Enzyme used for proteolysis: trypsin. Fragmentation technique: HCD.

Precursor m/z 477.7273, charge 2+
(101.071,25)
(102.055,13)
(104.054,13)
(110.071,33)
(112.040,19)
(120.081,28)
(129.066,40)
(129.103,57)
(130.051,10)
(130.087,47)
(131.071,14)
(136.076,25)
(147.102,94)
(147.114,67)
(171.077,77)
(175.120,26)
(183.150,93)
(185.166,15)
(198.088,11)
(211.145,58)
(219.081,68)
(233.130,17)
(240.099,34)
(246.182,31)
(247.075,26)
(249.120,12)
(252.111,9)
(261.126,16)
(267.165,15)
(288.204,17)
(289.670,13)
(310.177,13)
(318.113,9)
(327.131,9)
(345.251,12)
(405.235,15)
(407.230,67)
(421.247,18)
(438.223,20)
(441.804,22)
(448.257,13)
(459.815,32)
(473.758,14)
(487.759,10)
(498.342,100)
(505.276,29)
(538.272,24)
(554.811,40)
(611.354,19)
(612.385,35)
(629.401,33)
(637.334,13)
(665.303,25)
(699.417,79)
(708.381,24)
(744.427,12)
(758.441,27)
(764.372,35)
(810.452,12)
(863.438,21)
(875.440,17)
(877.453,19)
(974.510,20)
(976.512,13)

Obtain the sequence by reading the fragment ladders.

Precursor m/z 477.7273 at 2+ works out to 953.440 Da neutral mass.

The y-ion series, read from the C-terminus, with a start of 19.018 (water plus a proton):
y1 147.114: +128.096 = K
y2 310.177: +163.063 = Y
y3 407.230: +97.053 = P
y4 538.272: +131.042 = M
y5 637.334: +99.062 = V
y6 708.381: +71.047 = A
Difference between MH+ and the last y ion: 246.07 = perhaps D + M (order unknown)

b ladder from the N-terminus, baseline proton = 1.007:
b2 247.075: +246.068 = perhaps D + M (order unknown)
b3 318.113: +71.038 = A

That gives [246.068 Da]AVMPYK; these steps do not settle the rest.

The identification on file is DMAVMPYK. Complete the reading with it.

DM weighs 246.067, for the gap of 246.068.
Calculated mass 953.435 Da; observed 953.440 Da.

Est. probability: 0.99
Annotated peaks: M immonium (104.054); y1-H2O (129.103); y1-NH3 (130.087); Y immonium (136.076); y1 (147.114); a2 (219.081); b2 (247.075); y4-NH3++ (261.126); y2 (310.177); b3 (318.113); y3 (407.230); y4 (538.272); y5 (637.334); y6 (708.381)